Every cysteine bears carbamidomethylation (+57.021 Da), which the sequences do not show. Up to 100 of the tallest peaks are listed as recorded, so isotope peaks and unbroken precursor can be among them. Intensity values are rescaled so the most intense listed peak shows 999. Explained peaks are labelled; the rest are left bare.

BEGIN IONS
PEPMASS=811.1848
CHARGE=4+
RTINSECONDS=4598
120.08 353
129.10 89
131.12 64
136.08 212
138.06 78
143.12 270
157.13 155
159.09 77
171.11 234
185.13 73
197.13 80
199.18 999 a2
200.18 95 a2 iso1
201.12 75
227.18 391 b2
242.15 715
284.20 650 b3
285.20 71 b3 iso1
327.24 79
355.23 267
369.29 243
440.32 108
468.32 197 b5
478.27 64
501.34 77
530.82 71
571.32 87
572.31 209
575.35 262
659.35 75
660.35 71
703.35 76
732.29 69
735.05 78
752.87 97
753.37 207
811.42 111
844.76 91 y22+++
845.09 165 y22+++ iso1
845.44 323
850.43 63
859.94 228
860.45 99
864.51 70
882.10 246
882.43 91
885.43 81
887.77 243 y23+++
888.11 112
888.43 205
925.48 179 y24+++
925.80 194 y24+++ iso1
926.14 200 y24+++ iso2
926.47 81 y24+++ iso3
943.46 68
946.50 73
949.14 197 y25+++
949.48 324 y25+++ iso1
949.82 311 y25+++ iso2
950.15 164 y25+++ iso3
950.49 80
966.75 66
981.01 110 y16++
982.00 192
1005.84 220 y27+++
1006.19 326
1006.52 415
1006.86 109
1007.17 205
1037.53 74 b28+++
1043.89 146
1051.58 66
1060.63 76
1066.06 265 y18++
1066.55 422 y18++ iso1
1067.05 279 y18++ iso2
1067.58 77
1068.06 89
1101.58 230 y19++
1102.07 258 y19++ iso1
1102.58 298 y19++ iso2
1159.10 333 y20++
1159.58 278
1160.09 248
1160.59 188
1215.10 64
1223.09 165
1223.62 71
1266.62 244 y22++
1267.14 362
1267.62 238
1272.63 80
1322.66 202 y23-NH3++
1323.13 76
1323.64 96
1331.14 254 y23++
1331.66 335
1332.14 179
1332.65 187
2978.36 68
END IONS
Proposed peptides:
1) ILGLAIESQDAGIKTITMLDEQKEQ[Deamidated]LNRI	35%
2) ILGLAIESQDAGIKTITMLDEQKEQLN[Deamidated]RI	30%
3) ILGLAIESQDAGIKTITMLDEQ[Deamidated]KEQLNRI	25%
From protein: Synaptosomal-associated protein 23 (SNAP23, O00161)
Organism: Homo sapiens
Measured neutral mass: 3240.710 Da

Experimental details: Derived from Homo sapiens. The sample: extract: diGly (K-epsilon-GG) ubiquitin remnant enrichment; method: triplex SILAC (light/medium/heavy), basic reversed-phase fractionation, Q Exactive; silac mix: light DMSO, medium lenalidomide 1 uM, heavy lenalidomide 10 uM; fraction: 7. Precursors were fragmented using HCD.